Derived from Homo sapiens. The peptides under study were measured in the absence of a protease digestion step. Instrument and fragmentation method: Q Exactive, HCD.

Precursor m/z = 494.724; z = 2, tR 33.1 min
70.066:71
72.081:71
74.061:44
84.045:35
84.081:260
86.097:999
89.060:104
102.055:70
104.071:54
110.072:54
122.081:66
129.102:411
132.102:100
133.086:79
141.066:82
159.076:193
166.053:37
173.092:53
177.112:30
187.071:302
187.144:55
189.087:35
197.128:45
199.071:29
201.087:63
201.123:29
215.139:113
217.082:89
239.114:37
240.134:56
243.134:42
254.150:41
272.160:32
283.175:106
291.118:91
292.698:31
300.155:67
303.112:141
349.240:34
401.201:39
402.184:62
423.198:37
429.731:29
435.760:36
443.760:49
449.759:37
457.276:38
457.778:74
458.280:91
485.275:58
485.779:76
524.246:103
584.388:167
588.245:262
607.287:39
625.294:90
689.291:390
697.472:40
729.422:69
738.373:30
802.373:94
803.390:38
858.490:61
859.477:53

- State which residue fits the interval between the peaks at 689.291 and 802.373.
  The gap comes to 113.082. The residue that fits is leucine or isoleucine (L/I), residue mass 113.084.

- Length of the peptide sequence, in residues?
  Its length is 9 residues.

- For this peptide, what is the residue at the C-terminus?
  Methionine (M)

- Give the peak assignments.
  - 86.097: imm L/I
- 689.291: y6
- 187.071: b2
- 588.245: y5
- 159.076: a2
- 303.112: y2
- 215.139: int IT
- 524.246: y5-CH4SO
- 802.373: y7
- 625.294: y6-CH4SO
- 72.081: imm V
- 102.055: imm E
- 300.155: b3
- 402.184: y3
- 187.144: int IT-CO
- 110.072: imm H
- 197.128: int IT-H2O
- 74.061: imm T
- 243.134: int EI
- 401.201: b4
- 166.053: y1
- 423.198: int GEVH
- 239.114: y2-CH4SO
- 84.045: imm E-H2O
- 272.160: a3
- 738.373: y7-CH4SO

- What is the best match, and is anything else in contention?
  GEITGEVHM(ox)
ID confidence: 0.99

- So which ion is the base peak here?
  The ion at m/z 86.097 is imm L/I, corresponding to the immonium ion of leucine or isoleucine.

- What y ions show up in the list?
  y1, y2, y3, y5, y6 and y7.